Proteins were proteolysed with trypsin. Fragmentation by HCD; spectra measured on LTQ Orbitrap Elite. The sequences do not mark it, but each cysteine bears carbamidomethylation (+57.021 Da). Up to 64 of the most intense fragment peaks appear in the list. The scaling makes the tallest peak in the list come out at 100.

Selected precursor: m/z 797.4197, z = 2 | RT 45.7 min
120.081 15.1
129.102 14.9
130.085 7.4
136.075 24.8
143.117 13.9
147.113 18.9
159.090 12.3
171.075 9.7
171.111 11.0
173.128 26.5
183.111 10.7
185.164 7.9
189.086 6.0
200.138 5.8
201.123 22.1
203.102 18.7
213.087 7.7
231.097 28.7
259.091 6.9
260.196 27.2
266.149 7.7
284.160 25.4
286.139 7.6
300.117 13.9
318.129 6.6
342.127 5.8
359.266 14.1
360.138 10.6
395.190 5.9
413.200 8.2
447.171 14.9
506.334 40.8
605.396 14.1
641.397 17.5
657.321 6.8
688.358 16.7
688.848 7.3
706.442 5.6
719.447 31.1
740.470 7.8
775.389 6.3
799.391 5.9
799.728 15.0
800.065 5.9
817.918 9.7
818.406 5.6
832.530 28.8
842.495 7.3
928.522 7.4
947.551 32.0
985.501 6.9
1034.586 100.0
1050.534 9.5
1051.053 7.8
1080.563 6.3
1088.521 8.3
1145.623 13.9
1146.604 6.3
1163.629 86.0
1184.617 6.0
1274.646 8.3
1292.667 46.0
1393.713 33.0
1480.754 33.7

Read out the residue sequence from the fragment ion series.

Precursor m/z = 797.4197, charge = 2+, neutral mass = 1592.825 Da.

Beginning at water plus a proton (19.018), read the y ions from the C-terminus:
y1 147.113: +128.095 = K
y2 260.196: +113.083 = L/I
y3 359.266: +99.070 = V
y4 506.334: +147.068 = F
y5 605.396: +99.062 = V
y6 719.447: +114.051 = N
y7 832.530: +113.083 = L/I
y8 947.551: +115.021 = D
y9 1034.586: +87.035 = S
y10 1163.629: +129.043 = E
y11 1292.667: +129.038 = E
y12 1393.713: +101.046 = T
y13 1480.754: +87.041 = S
Delta mass, final y ion to intact peptide (MH+): 113.08 = L/I

b ions in order from the N-terminus, measured from a proton (1.007):
b2 201.123: +200.116 = a gap that fits L/I + S, or T + V (order open)
b(n) 1088.521: +887.398 = a gap that this step does not resolve

The peptide ISTEESDLNVFVIK is the match, with a theoretical mass of 1592.830 Da. Telling L from I takes more than these masses.

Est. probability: 99%
Fragment matches: 120.081 (immonium F), 129.102 (y1-H2O), 130.085 (y1-NH3), 147.113 (y1), 171.075 (ST-H2O internal), 173.128 (a2), 183.111 (b2-H2O), 189.086 (ST internal), 201.123 (b2), 203.102 (TE-CO internal), 213.087 (TE-H2O internal), 231.097 (TE internal), 259.091 (EE internal), 260.196 (y2), 284.160 (b3-H2O), 300.117 (STE-H2O internal), 318.129 (STE internal), 342.127 (TEE-H2O internal), 359.266 (y3), 360.138 (TEE internal), 413.200 (b4-H2O), 447.171 (STEE internal), 506.334 (y4), 605.396 (y5), 688.358 (y12-H2O 2+), 688.848 (y12-NH3 2+), 719.447 (y6), 832.530 (y7), 947.551 (y8), 1034.586 (y9), 1088.521 (b10), 1145.623 (y10-H2O), 1146.604 (y10-NH3), 1163.629 (y10), 1274.646 (y11-H2O), 1292.667 (y11), 1393.713 (y12), 1480.754 (y13)